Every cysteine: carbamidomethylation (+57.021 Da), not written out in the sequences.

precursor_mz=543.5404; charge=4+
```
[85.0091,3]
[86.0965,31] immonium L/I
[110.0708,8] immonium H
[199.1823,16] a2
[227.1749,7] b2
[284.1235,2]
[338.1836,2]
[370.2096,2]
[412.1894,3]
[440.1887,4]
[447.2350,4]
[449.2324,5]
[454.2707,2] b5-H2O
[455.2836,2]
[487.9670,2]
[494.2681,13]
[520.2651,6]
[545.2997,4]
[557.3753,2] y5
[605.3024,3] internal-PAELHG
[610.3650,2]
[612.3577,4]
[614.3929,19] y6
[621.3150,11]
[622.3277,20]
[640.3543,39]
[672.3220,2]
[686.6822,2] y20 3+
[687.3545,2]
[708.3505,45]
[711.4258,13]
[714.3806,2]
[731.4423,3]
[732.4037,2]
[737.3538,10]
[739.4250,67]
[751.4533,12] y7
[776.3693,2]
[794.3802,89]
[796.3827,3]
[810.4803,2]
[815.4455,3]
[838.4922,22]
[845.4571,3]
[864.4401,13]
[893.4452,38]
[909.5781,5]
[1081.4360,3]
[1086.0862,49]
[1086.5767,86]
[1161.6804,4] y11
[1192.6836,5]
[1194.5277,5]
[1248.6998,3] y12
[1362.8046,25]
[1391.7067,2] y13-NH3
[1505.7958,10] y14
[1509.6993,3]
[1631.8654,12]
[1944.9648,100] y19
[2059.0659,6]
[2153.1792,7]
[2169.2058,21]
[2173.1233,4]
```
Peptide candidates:
1. LLSASGHPCSPAELHGVLLGR (90%)
Modified residues: only the fixed ones | Monoisotopic mass: 2170.1317 Da | Share of listed intensity explained: 25% | Cleavages seen: 8 of 20 | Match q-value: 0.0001 | Protein: Uncharacterized protein (PS683_02121, A0A5E6SA09) | Organism: Pseudomonas fluorescens | Neutral mass: 2170.132 Da | Order not fixed by the main ion series: S3-H7, P8-C9, P11-L14, V17-R21

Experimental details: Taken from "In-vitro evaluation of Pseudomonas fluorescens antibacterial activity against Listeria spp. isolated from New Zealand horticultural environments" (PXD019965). The sample material stems from Pseudomonas fluorescens. Sample conditions: material: cells; medium: BHI broth; time: 24 h growth; extract: whole-cell lysate, tryptic digest. Proteolysis was carried out with trypsin. The spectra were recorded on TripleTOF 6600.